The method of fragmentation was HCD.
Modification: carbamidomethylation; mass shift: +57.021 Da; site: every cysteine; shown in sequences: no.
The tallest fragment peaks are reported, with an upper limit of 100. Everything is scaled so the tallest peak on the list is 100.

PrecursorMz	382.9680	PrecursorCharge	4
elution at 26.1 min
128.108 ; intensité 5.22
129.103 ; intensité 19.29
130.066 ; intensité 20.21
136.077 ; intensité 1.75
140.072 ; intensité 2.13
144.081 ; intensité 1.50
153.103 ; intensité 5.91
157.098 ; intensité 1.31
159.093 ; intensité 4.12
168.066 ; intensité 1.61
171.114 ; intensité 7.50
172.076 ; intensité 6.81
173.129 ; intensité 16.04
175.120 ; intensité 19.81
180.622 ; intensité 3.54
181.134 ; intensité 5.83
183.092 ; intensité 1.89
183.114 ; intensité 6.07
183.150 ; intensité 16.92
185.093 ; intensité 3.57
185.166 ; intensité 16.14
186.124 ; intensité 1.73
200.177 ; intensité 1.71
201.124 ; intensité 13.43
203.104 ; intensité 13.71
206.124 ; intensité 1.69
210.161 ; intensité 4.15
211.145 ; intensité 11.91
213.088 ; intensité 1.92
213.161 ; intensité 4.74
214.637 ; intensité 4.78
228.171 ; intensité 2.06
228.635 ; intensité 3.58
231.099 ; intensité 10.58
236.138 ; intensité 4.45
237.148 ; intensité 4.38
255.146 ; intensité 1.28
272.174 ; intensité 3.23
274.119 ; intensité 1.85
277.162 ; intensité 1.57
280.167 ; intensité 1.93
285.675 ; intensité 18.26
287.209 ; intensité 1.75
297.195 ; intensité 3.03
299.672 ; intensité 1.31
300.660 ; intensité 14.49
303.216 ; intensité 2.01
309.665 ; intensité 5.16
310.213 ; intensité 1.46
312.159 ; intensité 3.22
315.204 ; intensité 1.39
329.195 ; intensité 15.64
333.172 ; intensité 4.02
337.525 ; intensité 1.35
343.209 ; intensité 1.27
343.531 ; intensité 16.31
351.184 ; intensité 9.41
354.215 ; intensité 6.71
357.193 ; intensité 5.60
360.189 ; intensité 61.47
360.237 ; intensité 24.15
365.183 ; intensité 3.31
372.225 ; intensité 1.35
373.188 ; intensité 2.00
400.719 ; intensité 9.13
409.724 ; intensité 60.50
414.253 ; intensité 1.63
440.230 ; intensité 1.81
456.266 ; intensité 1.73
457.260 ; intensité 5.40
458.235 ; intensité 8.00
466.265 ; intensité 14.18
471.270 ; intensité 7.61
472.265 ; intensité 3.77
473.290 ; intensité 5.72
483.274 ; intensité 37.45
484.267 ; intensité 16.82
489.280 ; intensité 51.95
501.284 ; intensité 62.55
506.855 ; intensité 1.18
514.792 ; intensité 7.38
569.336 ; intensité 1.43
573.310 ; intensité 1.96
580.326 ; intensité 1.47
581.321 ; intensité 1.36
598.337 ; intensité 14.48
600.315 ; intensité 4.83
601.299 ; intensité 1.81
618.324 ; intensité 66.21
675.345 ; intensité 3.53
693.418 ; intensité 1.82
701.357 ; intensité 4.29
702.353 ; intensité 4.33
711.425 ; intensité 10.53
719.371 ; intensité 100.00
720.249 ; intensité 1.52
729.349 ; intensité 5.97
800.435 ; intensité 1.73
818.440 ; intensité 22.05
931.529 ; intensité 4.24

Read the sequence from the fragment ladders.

In neutral form, the 4+ precursor at m/z 382.9680 has a mass of 1527.843 Da.

y series, read from the C-terminus, starting from water plus a proton (19.018):
y1 175.120: +156.102 = R
y2 303.216: +128.096 = K
y3 360.237: +57.021 = G
y4 489.280: +129.043 = E
y5 618.324: +129.044 = E
y6 719.371: +101.047 = T
y7 818.440: +99.069 = V
y8 931.529: +113.089 = L/I
How far from the last y ion to MH+? 597.32 = a gap that this step does not resolve

b ladder from the N-terminus, baseline proton = 1.007:
b2 228.171: +227.164 = maybe K + V; order not shown
b3 414.253: +186.082 = W
b4 501.284: +87.031 = S
b5 598.337: +97.053 = P
b6 711.425: +113.088 = L/I

Partial sequence: (227.164 Da)WSPLVTEEGKR. Mass does not tell L from I, so L stands for either.

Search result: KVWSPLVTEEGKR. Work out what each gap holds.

Gap 227.164 -> KV (227.163)
Total: 1527.841 Da calculated, 1527.843 Da from the precursor.

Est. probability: 99%
Peaks accounted for: {"175.120": "y1", "303.216": "y2", "360.237": "y3", "180.622": "y3++", "489.280": "y4", "618.324": "y5", "309.665": "y5++", "719.371": "y6", "360.189": "y6++", "818.440": "y7", "409.724": "y7++", "931.529": "y8", "466.265": "y8++", "514.792": "y9++", "343.531": "y9+++", "228.171": "b2", "414.253": "b3", "501.284": "b4", "598.337": "b5", "299.672": "b5++", "711.425": "b6", "343.209": "y3-NH3", "471.270": "y4-H2O", "236.138": "y4-H2O++", "600.315": "y5-H2O", "601.299": "y5-NH3", "300.660": "y5-H2O++", "701.357": "y6-H2O", "351.184": "y6-H2O++", "800.435": "y7-H2O", "400.719": "y7-H2O++", "457.260": "y8-H2O++", "210.161": "b2-H2O", "211.145": "b2-NH3", "483.274": "b4-H2O", "580.326": "b5-H2O", "693.418": "b6-H2O", "200.177": "a2", "473.290": "a4", "157.098": "int SP-CO", "173.129": "int VT-CO", "183.114": "int VT-H2O", "185.093": "int SP", "185.166": "int LV-CO", "186.124": "int GK", "201.124": "int VT", "203.104": "int TE-CO", "213.088": "int TE-H2O", "213.161": "int LV", "231.099": "int TE", "274.119": "int WS", "310.213": "int PLV", "373.188": "int VWS", "159.093": "immonium W"}